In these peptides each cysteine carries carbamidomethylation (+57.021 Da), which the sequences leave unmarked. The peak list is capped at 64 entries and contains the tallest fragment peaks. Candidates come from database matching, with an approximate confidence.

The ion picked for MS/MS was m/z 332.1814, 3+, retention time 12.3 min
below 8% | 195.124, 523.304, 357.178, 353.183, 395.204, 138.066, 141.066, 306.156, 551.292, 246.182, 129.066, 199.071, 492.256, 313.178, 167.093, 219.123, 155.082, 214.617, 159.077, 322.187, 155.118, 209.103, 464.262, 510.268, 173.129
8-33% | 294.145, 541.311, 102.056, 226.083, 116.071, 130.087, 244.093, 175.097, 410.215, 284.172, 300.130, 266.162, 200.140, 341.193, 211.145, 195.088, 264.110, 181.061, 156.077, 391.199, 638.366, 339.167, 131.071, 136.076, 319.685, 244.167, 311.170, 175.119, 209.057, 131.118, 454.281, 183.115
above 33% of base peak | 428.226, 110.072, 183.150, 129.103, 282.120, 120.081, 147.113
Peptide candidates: {"ENLPISGHK": "99%"}
Elemental formula: C43H71N13O14; Monoisotopic mass: 993.5243 Da; Mass error: -2.0 ppm; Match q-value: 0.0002; Order not shown by the fragments: E1-N2
Peaks accounted for: a1 at 102.056, imm H at 110.072, y1-H2O at 129.103, y1-NH3 at 130.087, y1 at 147.113, internal-GH-CO at 167.093, internal-LP-CO at 183.150, internal-GH at 195.088, internal-LP at 211.145, y4^2+ at 214.617, b2-H2O at 226.083, b2 at 244.093, internal-SGH-H2O at 264.110, y2-H2O at 266.162, internal-SGH at 282.120, y2 at 284.172, y6-NH3^2+ at 311.170, y6^2+ at 319.685, b3-H2O at 339.167, y3 at 341.193, b3 at 357.178, internal-ISGH at 395.204, y4-H2O at 410.215, y4 at 428.226, internal-PISGH at 492.256, y5-H2O at 523.304, y5 at 541.311, y6 at 638.366

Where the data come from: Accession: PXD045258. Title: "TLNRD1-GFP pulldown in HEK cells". Sample species: Homo sapiens. Conditions of this sample: strain: HEK293T; material: cell lysate; genotype: transient expression of GFP; treatment: GFP bait (control); medium: DMEM with 10% fetal bovine serum; extract: GFP-Trap pulldown. The protease used was trypsin. Instrument = Orbitrap Fusion Lumos; fragmentation = HCD.